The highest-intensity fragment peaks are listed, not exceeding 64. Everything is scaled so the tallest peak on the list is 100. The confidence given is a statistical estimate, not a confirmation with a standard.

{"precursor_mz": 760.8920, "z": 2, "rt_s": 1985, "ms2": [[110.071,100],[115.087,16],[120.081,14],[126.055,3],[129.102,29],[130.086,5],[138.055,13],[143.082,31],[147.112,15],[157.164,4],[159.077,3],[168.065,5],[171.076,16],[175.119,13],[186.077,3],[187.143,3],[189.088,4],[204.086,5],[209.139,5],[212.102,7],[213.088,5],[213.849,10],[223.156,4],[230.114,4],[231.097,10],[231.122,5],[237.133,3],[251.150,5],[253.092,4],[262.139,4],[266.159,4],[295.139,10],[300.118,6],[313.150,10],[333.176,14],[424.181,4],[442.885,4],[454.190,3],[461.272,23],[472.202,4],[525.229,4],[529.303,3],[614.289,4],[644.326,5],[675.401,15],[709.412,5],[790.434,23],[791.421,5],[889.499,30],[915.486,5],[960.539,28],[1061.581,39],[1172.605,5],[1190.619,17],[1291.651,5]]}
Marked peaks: 147.112 is y1 +K, 262.139 is y2 +D, 333.176 is y3 +A, 461.272 is y4 +K, 675.401 is y6 +TI, 790.434 is y7 +D, 889.499 is y8 +V, 960.539 is y9 +A, 1061.581 is y10 +T, 1190.619 is y11 +E, 143.082 is b2 +AA, 230.114 is b3 +S, 129.102 is y1-H2O, 130.086 is y1-NH3, 1172.605 is y11-H2O, 212.102 is b3-H2O, 313.150 is b4-H2O, 115.087 is a2, 159.077 is int AS, 171.076 is int ST-H2O, 189.088 is int ST, 213.088 is int TE-H2O, 231.097 is int TE
Candidate: AASTETAVDTIKADK [99%]
Chemical formula: C63H109N17O26
Monoisotopic mass: 1519.7730 Da
Mass error: -2.3 ppm
Intensity explained: 57%
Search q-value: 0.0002
Neutral mass: 1519.769 Da
Residues the ladder does not order: T10-I11

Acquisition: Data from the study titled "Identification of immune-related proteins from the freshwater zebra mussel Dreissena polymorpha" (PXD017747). The sample material stems from Dreissena polymorpha. Proteolysis: trypsin. The experiment used Q Exactive HF as its mass spectrometer.